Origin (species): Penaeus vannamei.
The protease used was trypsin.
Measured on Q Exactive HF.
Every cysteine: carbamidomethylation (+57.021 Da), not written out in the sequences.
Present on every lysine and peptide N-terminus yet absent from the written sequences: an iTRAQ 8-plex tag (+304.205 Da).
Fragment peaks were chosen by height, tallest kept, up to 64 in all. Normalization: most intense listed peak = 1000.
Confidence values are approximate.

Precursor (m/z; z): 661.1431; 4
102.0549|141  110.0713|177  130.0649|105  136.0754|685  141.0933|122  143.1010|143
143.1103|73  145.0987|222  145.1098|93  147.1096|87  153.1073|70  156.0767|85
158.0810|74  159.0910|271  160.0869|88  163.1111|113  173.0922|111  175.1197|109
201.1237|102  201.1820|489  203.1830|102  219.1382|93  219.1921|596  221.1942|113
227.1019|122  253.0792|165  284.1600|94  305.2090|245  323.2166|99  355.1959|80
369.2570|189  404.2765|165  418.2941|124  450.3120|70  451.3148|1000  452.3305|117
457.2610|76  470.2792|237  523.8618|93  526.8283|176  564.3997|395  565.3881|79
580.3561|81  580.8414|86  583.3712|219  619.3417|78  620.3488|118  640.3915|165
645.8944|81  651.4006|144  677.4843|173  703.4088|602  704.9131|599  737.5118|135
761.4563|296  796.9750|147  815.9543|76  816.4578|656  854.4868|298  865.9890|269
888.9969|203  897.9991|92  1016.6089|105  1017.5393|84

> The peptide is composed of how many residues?
15 residues long.

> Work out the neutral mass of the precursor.
Computed: 2640.543 Da. Method: (m/z − 1.00728) × 4.

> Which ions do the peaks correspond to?
m/z 451.3148: y1
m/z 564.3997: y2
m/z 677.4843: y3
m/z 737.5118: b1
m/z 369.2570: b1²⁺
m/z 523.8618: b4²⁺
m/z 645.8944: b6²⁺
m/z 703.4088: b7²⁺
m/z 816.4578: b9²⁺
m/z 865.9890: b10²⁺
m/z 102.0549: imm. E
m/z 136.0754: imm. Y
m/z 305.2090: tag ion

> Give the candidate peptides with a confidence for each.
KPLVEDDPEVYAIIK, very high

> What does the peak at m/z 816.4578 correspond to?
Peak m/z 816.4578 -> b9²⁺: the first 9 residues (KPLVEDDPE), charge 2+.

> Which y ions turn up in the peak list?
y1, y2 and y3.